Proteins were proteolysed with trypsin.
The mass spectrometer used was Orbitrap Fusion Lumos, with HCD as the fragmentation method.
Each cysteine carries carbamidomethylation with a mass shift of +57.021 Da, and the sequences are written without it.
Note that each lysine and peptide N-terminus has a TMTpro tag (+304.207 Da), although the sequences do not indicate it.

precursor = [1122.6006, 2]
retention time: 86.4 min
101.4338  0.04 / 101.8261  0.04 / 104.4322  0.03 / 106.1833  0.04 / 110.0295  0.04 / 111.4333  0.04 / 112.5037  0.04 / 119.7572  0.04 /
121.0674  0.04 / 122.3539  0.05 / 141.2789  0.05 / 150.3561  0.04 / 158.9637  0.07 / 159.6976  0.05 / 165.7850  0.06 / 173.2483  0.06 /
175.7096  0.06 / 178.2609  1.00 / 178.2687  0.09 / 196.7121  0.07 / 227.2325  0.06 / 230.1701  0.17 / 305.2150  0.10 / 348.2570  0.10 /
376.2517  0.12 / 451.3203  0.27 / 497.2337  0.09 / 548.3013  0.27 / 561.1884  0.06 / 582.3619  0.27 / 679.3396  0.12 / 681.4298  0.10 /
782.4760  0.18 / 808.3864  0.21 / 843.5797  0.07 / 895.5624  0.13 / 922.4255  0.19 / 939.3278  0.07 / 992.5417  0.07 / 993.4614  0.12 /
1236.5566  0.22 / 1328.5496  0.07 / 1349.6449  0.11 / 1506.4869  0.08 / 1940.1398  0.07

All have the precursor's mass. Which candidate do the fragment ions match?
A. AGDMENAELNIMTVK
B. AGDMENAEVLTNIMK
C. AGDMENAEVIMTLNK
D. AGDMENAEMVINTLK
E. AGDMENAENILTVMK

Answer: E
Matching b and y ions: 10 for A, 8 for B, 7 for C, 7 for D and 13 for E.

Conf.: 0.99
Marked peaks: intact tag at 305.2150; a1 at 348.2570; b1 at 376.2517; y1 at 451.3203; b3 at 548.3013; y2 at 582.3619; b4 at 679.3396; y3 at 681.4298; y4 at 782.4760; b5 at 808.3864; y5 at 895.5624; b6 at 922.4255; b7 at 993.4614; b9 at 1236.5566; b10 at 1349.6449